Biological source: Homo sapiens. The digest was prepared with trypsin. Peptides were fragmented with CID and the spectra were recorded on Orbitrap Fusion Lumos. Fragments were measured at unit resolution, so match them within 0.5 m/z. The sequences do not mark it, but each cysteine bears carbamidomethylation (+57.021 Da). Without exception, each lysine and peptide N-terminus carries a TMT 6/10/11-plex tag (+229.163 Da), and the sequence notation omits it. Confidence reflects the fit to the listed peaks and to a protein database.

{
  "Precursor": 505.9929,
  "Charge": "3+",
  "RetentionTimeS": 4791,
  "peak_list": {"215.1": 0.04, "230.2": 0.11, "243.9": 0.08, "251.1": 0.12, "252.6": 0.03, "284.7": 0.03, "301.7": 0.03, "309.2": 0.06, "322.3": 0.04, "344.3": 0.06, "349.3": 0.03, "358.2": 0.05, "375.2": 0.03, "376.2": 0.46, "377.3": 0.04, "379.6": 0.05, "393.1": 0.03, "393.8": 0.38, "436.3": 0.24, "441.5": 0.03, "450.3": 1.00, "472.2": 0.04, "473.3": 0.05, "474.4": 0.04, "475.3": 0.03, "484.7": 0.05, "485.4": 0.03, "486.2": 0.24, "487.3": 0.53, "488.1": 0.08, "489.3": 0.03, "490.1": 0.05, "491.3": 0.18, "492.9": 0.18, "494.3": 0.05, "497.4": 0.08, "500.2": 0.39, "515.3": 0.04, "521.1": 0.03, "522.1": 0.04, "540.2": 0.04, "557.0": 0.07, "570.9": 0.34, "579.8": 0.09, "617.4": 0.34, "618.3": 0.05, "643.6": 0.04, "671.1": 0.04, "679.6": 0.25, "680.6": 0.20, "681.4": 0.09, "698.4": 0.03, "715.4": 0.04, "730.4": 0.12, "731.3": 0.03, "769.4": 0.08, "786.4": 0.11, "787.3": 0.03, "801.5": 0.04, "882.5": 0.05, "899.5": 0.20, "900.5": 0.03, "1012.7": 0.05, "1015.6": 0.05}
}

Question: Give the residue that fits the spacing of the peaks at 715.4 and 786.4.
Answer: A gap of 71.0 fits alanine (A), residue mass 71.0.

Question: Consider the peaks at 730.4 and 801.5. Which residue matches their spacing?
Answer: The observed gap, 71.1, agrees with the residue mass of alanine (A), 71.0.

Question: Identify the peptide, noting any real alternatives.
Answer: RDTLALLQK
Chance of being right: 0.99
Runners-up: nothing close

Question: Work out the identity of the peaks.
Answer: {"251.1": "b2++", "252.6": "y2++", "301.7": "b3++", "309.2": "y3++", "376.2": "y1", "377.3": "y1 isotope", "393.8": "b5++", "450.3": "b6++", "473.3": "a2", "486.2": "y2-H2O", "487.3": "y2-NH3", "488.1": "y2-NH3 isotope", "500.2": "p-H2O+++", "570.9": "b8++", "617.4": "y3", "618.3": "y3 isotope", "698.4": "b4-NH3", "715.4": "b4", "730.4": "y4", "731.3": "y4 isotope", "769.4": "b5-NH3", "786.4": "b5", "787.3": "b5 isotope", "801.5": "y5", "899.5": "b6", "900.5": "b6 isotope", "1012.7": "b7", "1015.6": "y7"}

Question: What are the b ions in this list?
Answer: b2, b3, b4, b5, b6, b7 and b8.

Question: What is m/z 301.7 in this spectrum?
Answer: The peak at m/z 301.7 comes from b3++, that is, the first 3 residues (RDT), charge 2+.

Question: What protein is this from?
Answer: Coiled-coil domain-containing protein 86 (CCDC86, Q9H6F5), residues 342 to 350.